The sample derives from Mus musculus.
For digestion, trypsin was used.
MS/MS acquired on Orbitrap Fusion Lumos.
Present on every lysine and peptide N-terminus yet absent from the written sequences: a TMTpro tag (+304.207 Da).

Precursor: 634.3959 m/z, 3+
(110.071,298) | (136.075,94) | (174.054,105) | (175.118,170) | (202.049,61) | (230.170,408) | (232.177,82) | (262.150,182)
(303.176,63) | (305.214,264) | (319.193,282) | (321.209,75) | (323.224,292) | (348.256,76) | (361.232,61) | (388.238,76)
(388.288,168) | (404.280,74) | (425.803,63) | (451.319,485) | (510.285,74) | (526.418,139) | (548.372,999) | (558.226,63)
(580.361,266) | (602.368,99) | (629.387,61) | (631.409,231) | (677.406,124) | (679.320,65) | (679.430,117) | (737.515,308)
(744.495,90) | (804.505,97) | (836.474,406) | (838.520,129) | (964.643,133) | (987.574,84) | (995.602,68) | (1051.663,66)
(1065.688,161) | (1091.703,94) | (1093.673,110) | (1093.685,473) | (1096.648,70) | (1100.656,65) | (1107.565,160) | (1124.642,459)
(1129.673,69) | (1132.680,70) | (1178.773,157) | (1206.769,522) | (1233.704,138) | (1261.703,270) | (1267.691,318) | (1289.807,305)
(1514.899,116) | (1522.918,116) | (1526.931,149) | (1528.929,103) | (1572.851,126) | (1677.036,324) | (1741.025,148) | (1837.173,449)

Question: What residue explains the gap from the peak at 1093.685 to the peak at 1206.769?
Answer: The difference is 113.084, which corresponds to leucine or isoleucine (L/I), residue mass 113.084.

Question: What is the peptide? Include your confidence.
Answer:
1. KINELM[Oxidation]PK [confident, 99%]

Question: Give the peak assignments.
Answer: 305.214: cleaved tag; 425.803: b2^2+; 451.319: y1; 548.372: y2; 631.409: y3-CH4SO; 677.406: b6^2+; 737.515: b1; 744.495: y4-CH4SO; 964.643: b3; 987.574: y6-CH4SO; 1065.688: a4; 1093.685: b4; 1100.656: y7-CH4SO; 1178.773: a5; 1206.769: b5; 1289.807: b6-CH4SO

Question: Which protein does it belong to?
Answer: Mesencephalic astrocyte-derived neurotrophic factor (Manf, Q9CXI5), residues 160 to 167.